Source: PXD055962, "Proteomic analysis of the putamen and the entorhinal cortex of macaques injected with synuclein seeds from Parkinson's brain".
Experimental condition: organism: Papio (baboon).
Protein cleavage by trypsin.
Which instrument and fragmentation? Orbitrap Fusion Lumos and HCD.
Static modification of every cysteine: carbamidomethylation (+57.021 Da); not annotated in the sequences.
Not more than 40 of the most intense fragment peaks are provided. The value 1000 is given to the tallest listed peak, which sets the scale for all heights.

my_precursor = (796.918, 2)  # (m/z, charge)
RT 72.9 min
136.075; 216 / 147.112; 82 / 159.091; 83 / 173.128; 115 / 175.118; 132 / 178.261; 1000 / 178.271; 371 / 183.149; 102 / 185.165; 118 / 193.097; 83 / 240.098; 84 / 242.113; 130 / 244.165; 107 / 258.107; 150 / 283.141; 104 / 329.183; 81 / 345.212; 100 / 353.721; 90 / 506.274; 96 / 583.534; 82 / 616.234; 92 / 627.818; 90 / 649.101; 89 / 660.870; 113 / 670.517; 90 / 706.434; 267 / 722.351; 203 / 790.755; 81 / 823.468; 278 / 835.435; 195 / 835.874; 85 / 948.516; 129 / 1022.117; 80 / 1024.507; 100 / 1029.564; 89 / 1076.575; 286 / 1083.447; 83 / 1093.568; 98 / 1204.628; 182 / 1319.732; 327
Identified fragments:
y1 +R 175.12
y4 +TMV 506.27
y6 +SE 722.35
y7 +I 835.44
y8 +L 948.52
y9 +Q 1076.58
y10 +Q 1204.63
b3-H2O 258.11
Candidate: SSTLQQLISETMVR (99%)
Mods: none | Elemental formula: C66H117N19O24S | Calculated mass: 1591.8240 Da | Source protein: Ryanodine receptor 2 (RYR2, A0A2I3MCG7) | Position in protein: 2055-2068 | Residues whose order the peaks leave open: S1-L4, S9-E10, T11-V13